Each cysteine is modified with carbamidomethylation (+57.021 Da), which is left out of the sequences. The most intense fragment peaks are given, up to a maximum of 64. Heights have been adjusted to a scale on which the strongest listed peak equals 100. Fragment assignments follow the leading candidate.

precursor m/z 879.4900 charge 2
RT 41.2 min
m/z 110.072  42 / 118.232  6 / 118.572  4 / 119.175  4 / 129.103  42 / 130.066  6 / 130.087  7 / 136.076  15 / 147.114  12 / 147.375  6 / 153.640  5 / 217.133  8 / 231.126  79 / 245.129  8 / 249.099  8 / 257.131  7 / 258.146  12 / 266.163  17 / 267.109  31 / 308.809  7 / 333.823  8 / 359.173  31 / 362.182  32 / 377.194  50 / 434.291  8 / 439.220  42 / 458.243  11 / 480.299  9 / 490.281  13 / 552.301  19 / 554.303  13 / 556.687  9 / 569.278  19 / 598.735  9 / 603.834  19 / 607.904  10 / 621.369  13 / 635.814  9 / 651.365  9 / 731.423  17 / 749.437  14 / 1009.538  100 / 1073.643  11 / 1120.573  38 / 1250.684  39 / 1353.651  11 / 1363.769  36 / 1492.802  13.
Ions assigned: 147.11 -> y(1) +K, 439.22 -> y(3) +YE, 552.30 -> y(4) +L, 651.37 -> y(5) +V, 1009.54 -> y(8) +PFN, 1250.68 -> y(10) +LQ, 1363.77 -> y(11) +L, 1492.80 -> y(12) +E, 266.16 -> b(2) +KH, 621.37 -> b(5) +ELL, 749.44 -> b(6) +Q, 554.30 -> b(9)²⁺ +PFN, 603.83 -> b(10)²⁺ +V, 129.10 -> y(1)-H2O, 130.09 -> y(1)-NH3, 258.15 -> y(2)-H2O, 1120.57 -> y(9)-NH3, 377.19 -> b(3)-H2O, 490.28 -> b(4)-H2O, 731.42 -> b(6)-H2O, 217.13 -> internal PF-CO, 245.13 -> internal PF, 249.10 -> internal HE-H2O, 267.11 -> internal HE, 359.17 -> internal PFN, 458.24 -> internal PFNV, 110.07 -> Imm-H, 136.08 -> Imm-Y
Proposed peptides:
* KHELLQPFNVLYEK	99%
Modified residues: none
Formula: C83H128N20O22
Calculated monoisotopic mass: 1756.9512 Da
Matched intensity: 72%
Species: Homo sapiens

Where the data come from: The sample derives from Homo sapiens. Fragment ions were generated by HCD.